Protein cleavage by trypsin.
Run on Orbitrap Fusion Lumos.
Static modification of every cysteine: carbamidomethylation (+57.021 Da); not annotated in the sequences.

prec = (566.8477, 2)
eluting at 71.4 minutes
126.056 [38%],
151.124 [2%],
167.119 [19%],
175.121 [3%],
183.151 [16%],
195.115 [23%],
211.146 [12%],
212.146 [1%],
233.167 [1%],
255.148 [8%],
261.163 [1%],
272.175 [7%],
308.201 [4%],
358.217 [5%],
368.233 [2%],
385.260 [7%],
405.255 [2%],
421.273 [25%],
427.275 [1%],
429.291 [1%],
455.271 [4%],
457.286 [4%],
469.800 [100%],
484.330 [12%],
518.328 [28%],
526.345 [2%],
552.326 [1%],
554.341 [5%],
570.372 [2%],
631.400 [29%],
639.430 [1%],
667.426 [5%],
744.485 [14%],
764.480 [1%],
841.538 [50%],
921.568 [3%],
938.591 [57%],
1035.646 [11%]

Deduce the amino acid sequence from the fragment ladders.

The precursor, m/z 566.8477 with charge state 2+, has neutral mass 1131.681 Da.

For the y series, read from the C-terminus and start from water plus a proton (19.018):
y1 175.121: +156.103 = R
y2 272.175: +97.054 = P
y3 385.260: +113.085 = L/I
y4 484.330: +99.070 = V
y5 631.400: +147.070 = F
y6 744.485: +113.085 = L/I
y7 841.538: +97.053 = P
y8 938.591: +97.053 = P
y9 1035.646: +97.055 = P
From the end of the y ladder to the whole peptide (MH+): 97.04 = P

With a calculated mass of 1131.680 Da, PPPPLFVLPR is the matched peptide. Caveat: nothing in these steps tells L from I.

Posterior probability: 0.99
Assignments:
* 469.800 = y8++
* 938.591 = y8
* 841.538 = y7
* 631.400 = y5
* 518.328 = y9++
* 421.273 = y7++
* 195.115 = b2
* 167.119 = a2
* 183.151 = int PL-CO
* 744.485 = y6
* 211.146 = int PL
* 484.330 = y4
* 1035.646 = y9
* 255.148 = y2-NH3
* 272.175 = y2
* 385.260 = y3
* 358.217 = int PLF
* 667.426 = int PPLFVL
* 554.341 = int PPLFV
* 455.271 = int PPLF
* 308.201 = int PPL
* 457.286 = int PLFV
* 175.121 = y1
* 921.568 = y8-NH3
* 570.372 = int PLFVL
* 368.233 = y3-NH3
* 405.255 = int PPPL
* 261.163 = int LF
* 233.167 = int LF-CO
* 552.326 = int PPPLF